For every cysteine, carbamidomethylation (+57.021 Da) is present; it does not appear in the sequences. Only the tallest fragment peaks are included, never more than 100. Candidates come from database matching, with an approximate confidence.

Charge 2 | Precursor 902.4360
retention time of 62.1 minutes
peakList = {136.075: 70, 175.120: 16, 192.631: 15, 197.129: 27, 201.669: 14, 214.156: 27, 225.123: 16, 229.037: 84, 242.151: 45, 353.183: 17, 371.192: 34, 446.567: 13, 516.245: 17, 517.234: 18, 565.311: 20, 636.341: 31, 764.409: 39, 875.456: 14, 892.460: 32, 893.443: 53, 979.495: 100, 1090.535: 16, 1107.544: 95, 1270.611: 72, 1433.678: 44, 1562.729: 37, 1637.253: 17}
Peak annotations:
136.075 → Y immonium
175.120 → y1
214.156 → a2
225.123 → b2-NH3
242.151 → b2
353.183 → b3-H2O
371.192 → b3
516.245 → b4-H2O
517.234 → b4-NH3
565.311 → y5
636.341 → y6
764.409 → y7
892.460 → y8
893.443 → precursor-H2O 2+
979.495 → y9
1090.535 → y10-NH3
1107.544 → y10
1270.611 → y11
1433.678 → y12
1562.729 → y13
Ranking:
  QLEYYQSQQASGFVR | firm
PTMs: none | Molecular formula: C80H118N22O26 | Matched intensity: 81% | Organism: Homo sapiens | Observed mass: 1802.857 Da | Order not fixed by the main ion series: Q1-L2, S11-V14

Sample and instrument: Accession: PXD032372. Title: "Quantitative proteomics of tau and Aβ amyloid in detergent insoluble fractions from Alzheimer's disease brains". Source organism: Homo sapiens. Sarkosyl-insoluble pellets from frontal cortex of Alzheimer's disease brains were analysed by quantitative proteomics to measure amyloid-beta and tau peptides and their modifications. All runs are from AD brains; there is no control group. Sample conditions: material: frontal cortex; clinical group: Alzheimer's disease. The protease used was trypsin. Acquisition: HCD on Orbitrap Eclipse.